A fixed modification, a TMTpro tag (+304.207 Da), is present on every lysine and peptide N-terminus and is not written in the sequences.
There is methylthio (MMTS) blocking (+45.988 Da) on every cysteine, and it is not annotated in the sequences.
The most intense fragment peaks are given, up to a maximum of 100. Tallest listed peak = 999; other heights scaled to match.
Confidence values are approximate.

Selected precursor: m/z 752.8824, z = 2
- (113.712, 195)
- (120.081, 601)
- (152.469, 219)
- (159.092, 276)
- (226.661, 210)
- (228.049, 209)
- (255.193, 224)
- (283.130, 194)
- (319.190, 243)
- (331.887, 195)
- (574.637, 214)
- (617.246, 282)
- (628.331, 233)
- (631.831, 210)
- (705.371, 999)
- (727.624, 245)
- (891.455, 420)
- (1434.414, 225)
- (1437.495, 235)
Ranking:
  SPTDWALFTY (low, 60%)
  another sequence or form (low, 40%)
Neutral mass: 1503.750 Da
Fragment assignments:
y2 +TY 283.130
b4 705.371
b5 +W 891.455
imm(F) 120.081
imm(W) 159.092

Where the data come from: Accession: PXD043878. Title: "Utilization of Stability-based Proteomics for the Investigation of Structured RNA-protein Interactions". Species of origin: Homo sapiens. Experimental condition: strain: LNCaP; material: nuclear lysate. Protein digestion was performed with trypsin. The mass spectrometer used was Orbitrap Exploris 480, with HCD as the fragmentation method.